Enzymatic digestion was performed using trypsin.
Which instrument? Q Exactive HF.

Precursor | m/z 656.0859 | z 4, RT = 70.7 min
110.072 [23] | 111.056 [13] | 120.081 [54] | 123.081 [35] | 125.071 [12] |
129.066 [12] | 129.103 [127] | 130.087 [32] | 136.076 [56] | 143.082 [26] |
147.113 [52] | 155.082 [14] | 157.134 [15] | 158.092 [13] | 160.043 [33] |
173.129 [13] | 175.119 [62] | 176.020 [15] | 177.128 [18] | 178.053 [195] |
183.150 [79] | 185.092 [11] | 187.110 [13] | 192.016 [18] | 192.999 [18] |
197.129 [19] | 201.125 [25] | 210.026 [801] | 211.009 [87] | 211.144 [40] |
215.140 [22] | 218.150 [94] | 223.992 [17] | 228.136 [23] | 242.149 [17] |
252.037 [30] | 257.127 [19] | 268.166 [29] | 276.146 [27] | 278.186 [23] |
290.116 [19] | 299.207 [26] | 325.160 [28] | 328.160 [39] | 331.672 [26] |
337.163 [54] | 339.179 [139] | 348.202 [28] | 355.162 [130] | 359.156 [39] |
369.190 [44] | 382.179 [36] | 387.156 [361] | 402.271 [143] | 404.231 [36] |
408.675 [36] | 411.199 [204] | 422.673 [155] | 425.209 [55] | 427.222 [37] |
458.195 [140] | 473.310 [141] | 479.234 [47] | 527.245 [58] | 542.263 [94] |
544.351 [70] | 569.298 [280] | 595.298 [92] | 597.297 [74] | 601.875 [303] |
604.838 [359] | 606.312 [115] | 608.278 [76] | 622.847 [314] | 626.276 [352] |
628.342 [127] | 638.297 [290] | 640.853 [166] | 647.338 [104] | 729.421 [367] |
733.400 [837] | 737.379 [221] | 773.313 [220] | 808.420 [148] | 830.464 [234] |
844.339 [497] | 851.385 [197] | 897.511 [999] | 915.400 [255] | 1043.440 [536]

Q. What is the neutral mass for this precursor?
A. The m/z less the proton mass (1.00728), all multiplied by 4, is 2620.314 Da.

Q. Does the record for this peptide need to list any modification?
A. Yes, report oxidation on M5 and oxidation on M8.

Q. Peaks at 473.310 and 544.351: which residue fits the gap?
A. The observed gap, 71.041, agrees with the residue mass of alanine (A), 71.037.

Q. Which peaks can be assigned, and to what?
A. y1 at 147.113, y2 at 218.150, y4 at 402.271, y5 at 473.310, y6 at 544.351, y8 at 729.421, y10 at 897.511, y13^2+ at 628.342, y15^2+ at 733.400, b7 at 626.276, b8 at 773.313, b8^2+ at 387.156, b9 at 844.339, b9^2+ at 422.673, b10^2+ at 458.195, b11 at 1043.440, y1-NH3 at 130.087, y2-NH3 at 201.125, b3-H2O at 276.146, b10-CH4SO at 851.385, a2 at 129.103, int(AA) at 143.082, int(IP-CO) at 183.150, int(IP) at 211.144, int(QI) at 242.149, int(AAN) at 257.127, int(M(+15.99)AA) at 290.116, int(AANA) at 328.160, int(DPAA) at 355.162, int(KDD) at 359.156, int(PIKDD) at 569.298, Imm-H at 110.072

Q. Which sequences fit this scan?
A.
* GVHAM(+15.99)GGM(+15.99)AAQIPIKDDPAANAAALAK | 99%